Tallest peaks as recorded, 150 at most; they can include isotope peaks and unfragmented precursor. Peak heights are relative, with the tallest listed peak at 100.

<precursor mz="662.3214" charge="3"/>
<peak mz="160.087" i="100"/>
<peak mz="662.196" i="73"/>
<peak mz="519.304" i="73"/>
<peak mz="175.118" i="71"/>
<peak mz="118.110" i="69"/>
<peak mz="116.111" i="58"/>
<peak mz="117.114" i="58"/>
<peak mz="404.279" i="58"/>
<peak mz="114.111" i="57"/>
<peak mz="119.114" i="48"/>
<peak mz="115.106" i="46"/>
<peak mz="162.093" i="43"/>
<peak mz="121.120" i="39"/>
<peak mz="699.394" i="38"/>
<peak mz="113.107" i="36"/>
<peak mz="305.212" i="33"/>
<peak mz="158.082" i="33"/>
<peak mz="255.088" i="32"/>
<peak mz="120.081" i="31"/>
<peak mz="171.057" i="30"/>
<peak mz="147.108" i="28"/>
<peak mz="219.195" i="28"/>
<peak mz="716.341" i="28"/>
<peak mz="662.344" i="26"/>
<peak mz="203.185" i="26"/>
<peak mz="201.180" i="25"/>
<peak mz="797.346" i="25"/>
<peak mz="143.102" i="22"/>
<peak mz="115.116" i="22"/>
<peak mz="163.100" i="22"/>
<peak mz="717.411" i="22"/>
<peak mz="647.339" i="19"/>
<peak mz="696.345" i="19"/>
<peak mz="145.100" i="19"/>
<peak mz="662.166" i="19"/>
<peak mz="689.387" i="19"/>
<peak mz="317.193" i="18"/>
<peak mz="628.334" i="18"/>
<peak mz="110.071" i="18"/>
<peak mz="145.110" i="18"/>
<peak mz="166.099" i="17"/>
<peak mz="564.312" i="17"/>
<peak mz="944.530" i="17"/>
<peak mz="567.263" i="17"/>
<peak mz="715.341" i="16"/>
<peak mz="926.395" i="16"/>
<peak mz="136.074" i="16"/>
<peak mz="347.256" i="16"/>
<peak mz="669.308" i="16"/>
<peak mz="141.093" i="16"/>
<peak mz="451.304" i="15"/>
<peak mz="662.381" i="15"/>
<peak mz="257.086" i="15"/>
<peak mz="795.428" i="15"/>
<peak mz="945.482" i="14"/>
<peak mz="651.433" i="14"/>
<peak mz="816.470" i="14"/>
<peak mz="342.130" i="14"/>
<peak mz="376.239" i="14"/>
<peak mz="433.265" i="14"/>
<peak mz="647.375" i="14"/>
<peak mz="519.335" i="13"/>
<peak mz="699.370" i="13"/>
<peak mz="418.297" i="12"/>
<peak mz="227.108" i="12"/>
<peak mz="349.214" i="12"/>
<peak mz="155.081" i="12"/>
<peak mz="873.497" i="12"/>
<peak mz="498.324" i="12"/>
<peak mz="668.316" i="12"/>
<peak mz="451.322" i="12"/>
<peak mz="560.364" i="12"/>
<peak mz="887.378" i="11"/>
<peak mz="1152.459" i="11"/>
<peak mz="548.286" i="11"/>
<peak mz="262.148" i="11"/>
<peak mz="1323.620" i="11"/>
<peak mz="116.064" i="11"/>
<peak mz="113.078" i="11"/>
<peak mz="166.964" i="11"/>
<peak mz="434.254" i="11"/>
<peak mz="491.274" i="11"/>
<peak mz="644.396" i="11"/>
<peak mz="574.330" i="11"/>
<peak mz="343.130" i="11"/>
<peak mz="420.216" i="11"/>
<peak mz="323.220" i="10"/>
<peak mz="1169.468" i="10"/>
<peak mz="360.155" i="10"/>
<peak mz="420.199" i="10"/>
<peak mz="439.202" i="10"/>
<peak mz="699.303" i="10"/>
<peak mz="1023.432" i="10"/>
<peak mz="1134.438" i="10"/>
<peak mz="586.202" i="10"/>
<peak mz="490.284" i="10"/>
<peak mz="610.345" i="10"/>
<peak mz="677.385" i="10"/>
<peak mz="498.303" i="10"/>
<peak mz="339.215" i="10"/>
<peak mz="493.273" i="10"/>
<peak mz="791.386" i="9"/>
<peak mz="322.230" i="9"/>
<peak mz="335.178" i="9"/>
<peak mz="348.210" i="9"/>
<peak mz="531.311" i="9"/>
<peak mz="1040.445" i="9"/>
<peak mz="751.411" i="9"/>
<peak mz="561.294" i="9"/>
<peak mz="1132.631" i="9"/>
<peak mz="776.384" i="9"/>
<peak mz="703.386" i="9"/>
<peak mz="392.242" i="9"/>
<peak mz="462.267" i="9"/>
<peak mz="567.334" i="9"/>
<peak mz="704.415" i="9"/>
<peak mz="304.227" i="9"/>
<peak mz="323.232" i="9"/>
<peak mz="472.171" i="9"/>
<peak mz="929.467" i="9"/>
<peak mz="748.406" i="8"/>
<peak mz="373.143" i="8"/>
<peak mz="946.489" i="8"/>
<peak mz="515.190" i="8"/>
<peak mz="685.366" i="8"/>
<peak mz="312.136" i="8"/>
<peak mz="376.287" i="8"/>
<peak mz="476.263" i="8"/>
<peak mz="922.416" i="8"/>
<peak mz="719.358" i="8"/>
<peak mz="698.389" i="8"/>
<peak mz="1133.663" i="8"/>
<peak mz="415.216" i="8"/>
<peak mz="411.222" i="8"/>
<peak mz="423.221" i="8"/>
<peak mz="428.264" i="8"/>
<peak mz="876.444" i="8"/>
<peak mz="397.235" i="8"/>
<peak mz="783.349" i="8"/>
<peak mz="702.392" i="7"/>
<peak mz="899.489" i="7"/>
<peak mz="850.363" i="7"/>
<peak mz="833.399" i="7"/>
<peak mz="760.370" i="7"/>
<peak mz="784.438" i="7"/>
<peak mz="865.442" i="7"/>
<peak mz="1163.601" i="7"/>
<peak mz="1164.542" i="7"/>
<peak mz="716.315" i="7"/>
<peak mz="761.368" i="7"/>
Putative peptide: (+304.21)-VDPTVENEETFMNR
Conf.: confident
Alternative assignments: -
Mods: an iTRAQ 8-plex tag on the N-terminus
Elemental formula: C77[13C]7H133N22[15N]O30S
Calculated monoisotopic mass: 1983.9515 Da
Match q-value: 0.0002
Source protein: Mortality factor 4-like protein 1 (Morf4l1, P60762)
Protein's organism: Mus musculus
Observed mass: 1983.942 Da
Order not fixed by the main ion series: P3-T4, M12-N13
Peak assignments:
175.12  y1
420.20  y3
567.26  y4
668.32  y5
797.35  y6
926.40  y7
1040.45  y8
1169.47  y9
404.28  b1
519.30  b2
717.41  b4
816.47  b5
1023.43  y8-NH3
1152.46  y9-NH3
699.39  b4-H2O
376.29  a1
305.21  tag ion
113.11  tag reporter
114.11  tag reporter
115.11  tag reporter
115.12  tag reporter
116.11  tag reporter
117.11  tag reporter
118.11  tag reporter
119.11  tag reporter
121.12  tag reporter

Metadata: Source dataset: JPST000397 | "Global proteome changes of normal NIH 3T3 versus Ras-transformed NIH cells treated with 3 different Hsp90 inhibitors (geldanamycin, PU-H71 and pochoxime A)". Species: Mus musculus. Experimental condition: material: cultured fibroblast cells; time: 24 h treatment; medium: DMEM with 10% fetal bovine serum; mixed in run: normal NIH-3T3 and Ras-transformed NIH-3T3 cells treated with vehicle (DMSO), geldanamycin, PU-H71 or pochoxime A. The sample was digested using trypsin. Instrument = TripleTOF 5600.